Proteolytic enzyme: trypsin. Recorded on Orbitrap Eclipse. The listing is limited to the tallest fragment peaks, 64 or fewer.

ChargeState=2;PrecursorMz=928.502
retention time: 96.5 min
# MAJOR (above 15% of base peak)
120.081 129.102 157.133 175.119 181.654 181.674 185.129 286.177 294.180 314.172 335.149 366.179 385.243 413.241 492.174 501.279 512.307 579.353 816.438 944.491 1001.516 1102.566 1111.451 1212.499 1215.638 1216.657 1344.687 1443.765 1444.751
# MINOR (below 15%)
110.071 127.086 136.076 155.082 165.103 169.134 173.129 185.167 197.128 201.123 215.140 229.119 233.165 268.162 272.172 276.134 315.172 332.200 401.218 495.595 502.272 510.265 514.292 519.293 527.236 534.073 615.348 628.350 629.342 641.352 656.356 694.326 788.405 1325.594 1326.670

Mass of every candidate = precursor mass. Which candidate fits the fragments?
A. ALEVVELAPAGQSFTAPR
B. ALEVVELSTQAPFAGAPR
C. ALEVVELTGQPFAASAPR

Choice C (ALEVVELTGQPFAASAPR). Counting the matched b and y ions gives 11 for A, 11 for B and 14 for C.

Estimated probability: 99%
Peak assignments:
175.12,y1
272.17,y2
501.28,y5
816.44,y8
944.49,y9
1001.52,y10
1102.57,y11
1344.69,y13
1443.77,y14
185.13,b2
314.17,b3
413.24,b4
512.31,b5
641.35,b6
1326.67,y13-H2O
157.13,a2
286.18,a3
385.24,a4
197.13,int LT-H2O
201.12,int EV-CO
215.14,int LT
229.12,int EV
120.08,immonium F